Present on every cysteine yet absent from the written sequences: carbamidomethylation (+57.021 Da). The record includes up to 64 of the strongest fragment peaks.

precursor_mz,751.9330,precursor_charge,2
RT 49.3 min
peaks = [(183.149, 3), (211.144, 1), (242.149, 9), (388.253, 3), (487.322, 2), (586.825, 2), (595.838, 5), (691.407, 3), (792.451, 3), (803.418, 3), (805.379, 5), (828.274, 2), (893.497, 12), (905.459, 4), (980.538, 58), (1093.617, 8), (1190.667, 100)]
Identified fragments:
1190.667 → y11+
980.538 → y9+
893.497 → y8+
242.149 → b3+
1093.617 → y10+
595.838 → y11++
691.407 → y6+
388.253 → y3+
792.451 → y7+
183.149 → internal-PL-CO
586.825 → y11-H2O++
487.322 → y4+
211.144 → internal-PL
Assignment: AGIAPLSTTGFVLQK
Confidence: firm
PTMs: none
Formula: C69H115N17O20
Mass error: +0.7 ppm
Matched intensity: 93%
Backbone bonds with an ion: 9 of 14
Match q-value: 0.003
Order taken from the database: A1-I3, G10-F11, L13-K15

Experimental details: Digested with trypsin. Measurements were performed with Q Exactive as the instrument.